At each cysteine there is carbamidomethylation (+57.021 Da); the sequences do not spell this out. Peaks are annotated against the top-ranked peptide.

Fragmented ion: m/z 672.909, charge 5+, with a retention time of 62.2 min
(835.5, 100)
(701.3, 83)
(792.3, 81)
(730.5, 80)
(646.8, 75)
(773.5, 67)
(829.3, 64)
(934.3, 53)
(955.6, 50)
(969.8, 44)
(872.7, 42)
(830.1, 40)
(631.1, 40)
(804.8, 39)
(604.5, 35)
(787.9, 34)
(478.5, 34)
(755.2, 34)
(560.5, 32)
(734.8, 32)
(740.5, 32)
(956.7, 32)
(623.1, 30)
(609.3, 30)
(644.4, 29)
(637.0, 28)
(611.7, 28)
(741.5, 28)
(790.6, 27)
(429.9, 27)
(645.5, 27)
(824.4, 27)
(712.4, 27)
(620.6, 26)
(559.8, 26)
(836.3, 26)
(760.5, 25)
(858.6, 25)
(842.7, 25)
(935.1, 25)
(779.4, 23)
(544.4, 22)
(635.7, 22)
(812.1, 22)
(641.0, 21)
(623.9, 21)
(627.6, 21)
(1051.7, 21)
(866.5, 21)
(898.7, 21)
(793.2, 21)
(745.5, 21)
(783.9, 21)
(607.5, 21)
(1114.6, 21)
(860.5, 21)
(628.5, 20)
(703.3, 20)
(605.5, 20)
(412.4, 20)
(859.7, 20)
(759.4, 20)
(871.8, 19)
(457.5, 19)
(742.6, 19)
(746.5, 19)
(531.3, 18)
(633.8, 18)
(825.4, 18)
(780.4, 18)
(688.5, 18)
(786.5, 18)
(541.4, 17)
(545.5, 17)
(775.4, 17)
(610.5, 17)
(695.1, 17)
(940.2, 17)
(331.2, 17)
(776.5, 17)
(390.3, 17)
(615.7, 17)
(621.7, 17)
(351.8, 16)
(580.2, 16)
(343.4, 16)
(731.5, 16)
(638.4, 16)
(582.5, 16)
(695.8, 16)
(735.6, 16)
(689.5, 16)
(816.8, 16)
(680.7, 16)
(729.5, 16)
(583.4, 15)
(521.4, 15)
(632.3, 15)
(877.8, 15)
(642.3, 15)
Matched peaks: 934.3 (y15^2), 623.1 (y15^3), 969.8 (y16^2), 646.8 (y16^3), 701.3 (y17^3), 734.8 (y18^3), 792.3 (y20^3), 730.5 (b6), 429.9 (b7^2), 712.4 (b12^2 or b6-H2O), 731.5 (b6+i)
Match: VDKNSWQEGDTYACVVMHEALHNHYTQK - very strong
Matched intensity: 20%
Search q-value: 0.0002
Measured neutral mass: 3359.509 Da

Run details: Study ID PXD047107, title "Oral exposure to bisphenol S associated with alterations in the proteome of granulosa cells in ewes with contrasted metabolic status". The sample derives from Ovis aries. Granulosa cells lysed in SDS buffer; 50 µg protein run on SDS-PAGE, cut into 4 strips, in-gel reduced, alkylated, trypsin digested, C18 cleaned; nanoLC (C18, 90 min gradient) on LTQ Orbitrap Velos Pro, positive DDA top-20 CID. Experimental condition: strain: Ile-de-France; material: granulosa cells from preovulatory follicles; fraction: gel band 1. Cleavage enzyme: trypsin. What were the spectra measured on? LTQ Orbitrap Velos. Expect fragment mass errors of up to 0.5 m/z.